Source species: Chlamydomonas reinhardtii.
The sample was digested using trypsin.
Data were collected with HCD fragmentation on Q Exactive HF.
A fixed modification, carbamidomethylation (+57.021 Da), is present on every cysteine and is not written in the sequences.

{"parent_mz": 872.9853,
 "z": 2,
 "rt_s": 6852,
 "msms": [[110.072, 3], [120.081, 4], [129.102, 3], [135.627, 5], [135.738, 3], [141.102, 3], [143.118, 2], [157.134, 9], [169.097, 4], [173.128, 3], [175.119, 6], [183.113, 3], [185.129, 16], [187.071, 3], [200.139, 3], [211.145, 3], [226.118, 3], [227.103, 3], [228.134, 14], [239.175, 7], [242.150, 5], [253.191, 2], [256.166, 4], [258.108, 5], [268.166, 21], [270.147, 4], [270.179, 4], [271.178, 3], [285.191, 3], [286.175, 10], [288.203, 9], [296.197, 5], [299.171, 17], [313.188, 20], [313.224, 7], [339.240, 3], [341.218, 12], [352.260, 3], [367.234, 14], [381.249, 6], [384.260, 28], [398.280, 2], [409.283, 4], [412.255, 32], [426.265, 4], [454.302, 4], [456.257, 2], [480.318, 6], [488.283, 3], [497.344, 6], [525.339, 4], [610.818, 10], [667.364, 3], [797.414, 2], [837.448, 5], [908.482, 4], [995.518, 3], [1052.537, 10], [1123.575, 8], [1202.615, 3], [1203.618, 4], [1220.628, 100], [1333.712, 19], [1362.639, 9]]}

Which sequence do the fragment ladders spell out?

The precursor ion at m/z 872.9853 carries charge 2+, so its neutral mass is 1743.956 Da.

y-ion ladder, read starting at the C-terminus, from H2O plus a proton (19.018):
y1 175.119: +156.101 = R
y2 288.203: +113.084 = L/I
y4 488.283: +200.080 = perhaps A + E (order unknown)
y ion 837.448: +349.165 = a gap of unknown composition
y ion 908.482: +71.034 = A
y ion 995.518: +87.036 = S
y ion 1052.537: +57.019 = G
y ion 1123.575: +71.038 = A
y ion 1220.628: +97.053 = P
y ion 1333.712: +113.084 = L/I
MH+ - last y ion: 411.25 = a gap of unknown composition

Reading the b ions from the N-terminus, with a proton (1.007) as the start:
b2 185.129: +184.122 = perhaps A + L/I (order unknown)
b3 256.166: +71.037 = A
b4 313.188: +57.022 = G
b5 412.255: +99.067 = V
b6 525.339: +113.084 = L/I

Reading, N- to C-terminus: {184.122}AGVLPAGSA{349.165}{200.080}LR (unresolved stretches are given as masses). L = Leu or Ile.

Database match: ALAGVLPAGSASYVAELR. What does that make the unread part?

184.122 = AL (calculated 184.121)
349.165 = SYV (calculated 349.164)
200.080 = AE (calculated 200.080)
The whole peptide comes to 1743.952 Da, against 1743.956 measured.

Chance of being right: 99%
Peak annotations: y1+ 175.119 | y2+ 288.203 | y4+ 488.283 | y7+ 837.448 | y8+ 908.482 | y9+ 995.518 | y10+ 1052.537 | y11+ 1123.575 | y12+ 1220.628 | y12++ 610.818 | y13+ 1333.712 | y13++ 667.364 | b2+ 185.129 | b3+ 256.166 | b4+ 313.188 | b5+ 412.255 | b6+ 525.339 | y2-NH3+ 271.178 | y12-H2O+ 1202.615 | a2+ 157.134 | a4+ 285.191 | a5+ 384.260 | a6+ 497.344 | internal PA-CO 141.102 | internal PA 169.097 | internal LP 211.145 | internal PAG 226.118 | internal AGV 228.134 | internal LAG 242.150 | internal LAGV 341.218 | internal GVLP 367.234 | internal VLPA 381.249 | y12-H2O+ isotope 1203.618